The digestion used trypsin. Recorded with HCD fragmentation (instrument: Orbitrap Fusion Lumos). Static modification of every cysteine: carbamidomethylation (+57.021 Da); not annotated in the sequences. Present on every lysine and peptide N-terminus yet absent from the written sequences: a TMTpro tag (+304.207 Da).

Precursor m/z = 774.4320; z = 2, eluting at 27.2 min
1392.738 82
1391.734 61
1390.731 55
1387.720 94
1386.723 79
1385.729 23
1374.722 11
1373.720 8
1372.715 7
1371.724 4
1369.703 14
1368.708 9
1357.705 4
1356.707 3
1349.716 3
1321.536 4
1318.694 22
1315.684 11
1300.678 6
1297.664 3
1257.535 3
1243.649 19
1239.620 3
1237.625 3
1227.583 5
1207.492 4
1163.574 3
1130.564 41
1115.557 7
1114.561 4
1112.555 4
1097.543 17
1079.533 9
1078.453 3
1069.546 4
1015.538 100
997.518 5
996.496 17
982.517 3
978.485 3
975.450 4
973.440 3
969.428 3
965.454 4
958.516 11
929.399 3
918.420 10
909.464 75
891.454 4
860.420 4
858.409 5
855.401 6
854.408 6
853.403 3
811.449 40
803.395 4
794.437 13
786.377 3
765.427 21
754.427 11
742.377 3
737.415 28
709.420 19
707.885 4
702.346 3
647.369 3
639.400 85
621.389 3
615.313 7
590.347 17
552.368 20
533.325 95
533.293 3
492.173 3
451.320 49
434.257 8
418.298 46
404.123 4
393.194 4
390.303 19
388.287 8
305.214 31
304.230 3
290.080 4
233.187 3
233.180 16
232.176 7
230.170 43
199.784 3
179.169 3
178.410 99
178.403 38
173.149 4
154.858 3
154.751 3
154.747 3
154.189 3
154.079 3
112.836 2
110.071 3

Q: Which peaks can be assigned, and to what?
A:
y1 +K 451.32
y2 +T 552.37
y3 +S 639.40
y4 +D 754.43
y5 +G 811.45
y6 +F 958.52
y7 +G 1015.54
y8 +D 1130.56
b1 +L 418.30
b2 +D 533.33
b3 +G 590.35
b4 +F 737.42
b5 +G 794.44
b6 +D 909.46
b7 +S 996.50
b8 +T 1097.54
y3-H2O 621.39
y7-H2O 997.52
y8-H2O 1112.56
b6-H2O 891.45
b7-H2O 978.49
b8-H2O 1079.53
a1 390.30
a4 709.42
a8 1069.55
p-H2O^2+ 765.43
tag ion 305.21

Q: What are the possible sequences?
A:
- LDGFGDSTK 0.99

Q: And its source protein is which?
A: Protein zwilch homolog (ZWILCH, Q9H900), residues 309 to 317.

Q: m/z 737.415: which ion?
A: The signal at m/z 737.415 corresponds to b4, namely the first 4 residues (LDGF), charge 1+.